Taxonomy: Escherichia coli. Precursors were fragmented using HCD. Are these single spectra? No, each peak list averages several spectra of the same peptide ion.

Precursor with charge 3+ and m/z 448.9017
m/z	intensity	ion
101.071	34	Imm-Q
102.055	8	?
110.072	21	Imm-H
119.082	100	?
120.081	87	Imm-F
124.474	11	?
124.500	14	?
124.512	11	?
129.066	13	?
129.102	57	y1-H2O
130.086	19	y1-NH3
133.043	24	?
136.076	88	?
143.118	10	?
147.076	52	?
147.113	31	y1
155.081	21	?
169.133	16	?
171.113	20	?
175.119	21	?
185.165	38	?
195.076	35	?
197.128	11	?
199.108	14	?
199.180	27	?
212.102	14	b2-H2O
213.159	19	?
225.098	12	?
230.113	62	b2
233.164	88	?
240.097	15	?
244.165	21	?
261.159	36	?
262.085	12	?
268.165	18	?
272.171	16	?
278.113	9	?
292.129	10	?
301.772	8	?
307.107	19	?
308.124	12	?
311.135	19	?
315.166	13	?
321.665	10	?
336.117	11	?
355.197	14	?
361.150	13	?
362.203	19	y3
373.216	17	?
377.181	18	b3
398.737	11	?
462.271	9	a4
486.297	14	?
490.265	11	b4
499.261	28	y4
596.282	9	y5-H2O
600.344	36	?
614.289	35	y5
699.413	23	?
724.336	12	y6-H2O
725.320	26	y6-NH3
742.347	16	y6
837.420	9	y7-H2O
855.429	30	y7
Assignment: TQFIIQN[+0.9840]HSQK - 99%
Modified residues: deamidation on N7 | Molecular formula: C59H93N17O19 | Calculated mass: 1343.6834 Da | Protein: Iron uptake system component EfeO (efeO, P0AB24) | Taxon: Escherichia coli | Stretches of unproven order: T1-Q2, S9-Q10